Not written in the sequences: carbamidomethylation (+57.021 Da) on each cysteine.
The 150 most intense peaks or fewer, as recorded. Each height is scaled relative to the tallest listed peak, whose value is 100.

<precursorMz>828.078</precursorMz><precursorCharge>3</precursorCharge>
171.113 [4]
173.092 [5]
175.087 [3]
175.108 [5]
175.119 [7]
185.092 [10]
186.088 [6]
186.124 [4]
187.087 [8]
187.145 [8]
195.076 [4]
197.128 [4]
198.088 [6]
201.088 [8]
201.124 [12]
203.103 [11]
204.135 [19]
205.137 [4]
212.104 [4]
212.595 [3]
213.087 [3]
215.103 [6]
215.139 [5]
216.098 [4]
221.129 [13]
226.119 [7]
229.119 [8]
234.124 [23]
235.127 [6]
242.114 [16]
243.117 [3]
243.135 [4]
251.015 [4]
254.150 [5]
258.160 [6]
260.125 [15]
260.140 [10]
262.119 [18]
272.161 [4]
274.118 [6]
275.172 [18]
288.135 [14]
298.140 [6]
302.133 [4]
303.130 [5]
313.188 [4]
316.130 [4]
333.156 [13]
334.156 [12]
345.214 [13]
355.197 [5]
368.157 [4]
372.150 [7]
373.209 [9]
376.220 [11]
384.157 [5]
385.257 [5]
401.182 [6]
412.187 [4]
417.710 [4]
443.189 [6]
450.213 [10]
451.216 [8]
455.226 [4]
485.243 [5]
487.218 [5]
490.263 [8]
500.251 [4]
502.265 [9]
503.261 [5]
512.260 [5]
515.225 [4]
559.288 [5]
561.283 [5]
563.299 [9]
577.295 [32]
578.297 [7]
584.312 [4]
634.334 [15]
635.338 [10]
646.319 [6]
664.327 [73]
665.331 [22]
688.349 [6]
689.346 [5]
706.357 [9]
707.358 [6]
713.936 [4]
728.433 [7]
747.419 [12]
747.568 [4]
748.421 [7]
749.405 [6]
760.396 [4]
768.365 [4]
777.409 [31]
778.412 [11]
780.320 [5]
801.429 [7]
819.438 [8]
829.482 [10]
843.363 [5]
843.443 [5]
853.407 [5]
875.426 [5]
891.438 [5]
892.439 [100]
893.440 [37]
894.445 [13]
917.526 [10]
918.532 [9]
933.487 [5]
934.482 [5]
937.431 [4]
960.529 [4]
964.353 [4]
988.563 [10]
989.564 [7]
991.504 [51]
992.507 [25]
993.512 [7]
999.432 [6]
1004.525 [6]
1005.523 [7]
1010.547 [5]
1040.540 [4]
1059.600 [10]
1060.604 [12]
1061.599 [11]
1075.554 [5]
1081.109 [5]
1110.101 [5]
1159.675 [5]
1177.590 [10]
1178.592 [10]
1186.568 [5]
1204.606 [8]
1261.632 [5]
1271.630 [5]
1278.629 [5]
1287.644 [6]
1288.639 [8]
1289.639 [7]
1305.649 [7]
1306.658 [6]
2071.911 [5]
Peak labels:
204.14  y2 +GK
275.17  y3 +A
376.22  y4 +T
490.26  y5 +N
577.30  y6 +S
664.33  y7 +S
777.41  y8 +I
892.44  y9 +D
991.50  y10 +V
1177.59  y11 +W
1278.63  y12 +T
203.10  b2 +TT
260.13  b3 +G
373.21  b4 +I
706.36  b6 +FW
819.44  b7 +L
933.49  b8 +N
1004.53  b9 +A
1075.55  b10 +A
1204.61  b11 +E
1305.65  b12 +T
186.12  y2-H2O
559.29  y6-H2O
646.32  y7-H2O
185.09  b2-H2O
242.11  b3-H2O
355.20  b4-H2O
502.27  b5-H2O
688.35  b6-H2O
801.43  b7-H2O
1287.64  b12-H2O
175.11  a2
345.21  a4
171.11  internal GI
173.09  internal TA
186.09  internal NA
198.09  internal NT-H2O
201.09  internal AE
201.12  internal IS
215.10  internal VD
216.10  internal NT
229.12  internal DI
254.15  internal TGI-H2O
260.14  internal TW-CO
272.16  internal TGI
288.14  internal TW
302.13  internal AET
303.13  internal SNT
334.16  internal FW
401.18  internal WVD
561.28  internal FWLN
205.14  y2+i
243.12  b3-H2O+i
578.30  y6+i
665.33  y7+i
689.35  b6-H2O+i
707.36  b6+i
778.41  y8+i
893.44  y9+i
894.45  y9+2i
992.51  y10+i
993.51  y10+2i
1005.52  b9+i
1178.59  y11+i
1288.64  b12-H2O+i
1289.64  b12-H2O+2i
1306.66  b12+i
First choice: TTGIFWLNAAETWVDISSNTAGK (0.99)
Modifications: none
Elemental formula: C112H168N28O36
Bond coverage: 19 of 22
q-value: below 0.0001
From protein: Neutral alpha-glucosidase AB (ganabb, A0A8P4GE01)
Position in protein: 325-347
Protein's organism: Dicentrarchus labrax
Measured neutral mass: 2481.212 Da

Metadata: Sample origin: Dicentrarchus labrax. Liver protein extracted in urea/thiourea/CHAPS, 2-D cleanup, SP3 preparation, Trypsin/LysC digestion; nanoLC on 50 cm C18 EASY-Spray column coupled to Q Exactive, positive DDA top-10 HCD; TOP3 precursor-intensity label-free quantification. Sample conditions: material: liver; time: 85 days of feeding. Proteins were digested with trypsin. Acquisition was done on Q Exactive.